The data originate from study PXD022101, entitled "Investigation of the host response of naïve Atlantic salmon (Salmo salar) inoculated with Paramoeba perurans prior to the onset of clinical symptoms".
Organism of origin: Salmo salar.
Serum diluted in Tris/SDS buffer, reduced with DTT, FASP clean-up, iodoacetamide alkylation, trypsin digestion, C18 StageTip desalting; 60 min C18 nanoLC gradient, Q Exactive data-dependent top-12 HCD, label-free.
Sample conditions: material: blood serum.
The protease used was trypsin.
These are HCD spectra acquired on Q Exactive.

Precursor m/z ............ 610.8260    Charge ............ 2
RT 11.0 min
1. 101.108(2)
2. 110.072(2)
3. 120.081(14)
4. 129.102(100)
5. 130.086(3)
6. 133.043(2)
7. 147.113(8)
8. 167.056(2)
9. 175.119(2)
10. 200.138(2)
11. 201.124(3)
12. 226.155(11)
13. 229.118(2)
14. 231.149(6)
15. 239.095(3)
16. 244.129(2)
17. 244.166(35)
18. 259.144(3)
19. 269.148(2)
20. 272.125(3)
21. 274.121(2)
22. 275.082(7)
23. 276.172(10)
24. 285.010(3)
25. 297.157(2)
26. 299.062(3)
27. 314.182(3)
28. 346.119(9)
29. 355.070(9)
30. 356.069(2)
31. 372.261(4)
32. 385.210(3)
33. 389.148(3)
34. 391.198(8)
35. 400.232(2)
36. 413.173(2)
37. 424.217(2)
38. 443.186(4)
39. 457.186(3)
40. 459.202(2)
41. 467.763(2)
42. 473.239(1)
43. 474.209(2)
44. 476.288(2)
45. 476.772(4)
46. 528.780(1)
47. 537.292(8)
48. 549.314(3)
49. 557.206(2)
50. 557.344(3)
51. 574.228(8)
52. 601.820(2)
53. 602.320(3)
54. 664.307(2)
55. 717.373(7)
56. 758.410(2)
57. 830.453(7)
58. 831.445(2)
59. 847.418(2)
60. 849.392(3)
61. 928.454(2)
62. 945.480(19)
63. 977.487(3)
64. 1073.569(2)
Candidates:
1. FKDIC(cam)NAKPK	0.99
Modifications: carbamidomethylation on C5
Molecular formula: C54H89N15O15S
Calculated monoisotopic mass: 1219.6383 Da
Precursor error: -0.7 ppm
Share of listed intensity explained: 74%
Taxon: Salmo salar
Cleavage: one end was not made by the enzyme
Order taken from the database: N6-A7
Peaks accounted for: 147.113 = y1 +K | 244.166 = y2 +P | 372.261 = y3 +K | 557.344 = y5 +NA | 717.373 = y6 +C(cam) | 830.453 = y7 +I | 945.480 = y8 +D | 473.239 = y8^2+ | 1073.569 = y9 +K | 537.292 = y9^2+ | 276.172 = b2 +FK | 391.198 = b3 +D | 664.307 = b5 +IC(cam) | 849.392 = b7 +NA | 977.487 = b8 +K | 129.102 = y1-18 | 130.086 = y1-17 | 226.155 = y2-18 | 928.454 = y8-17 | 528.780 = y9-17^2+ | 259.144 = b2-17 | 601.820 = prec-18^2+ | 602.320 = prec-17^2+ | 314.182 = int NAK | 346.119 = int C(cam)NA | 389.148 = int DIC(cam) | 459.202 = int IC(cam)NA | 474.209 = int C(cam)NAK | 101.108 = Imm-K | 120.081 = Imm-F | 133.043 = Imm-C(cam)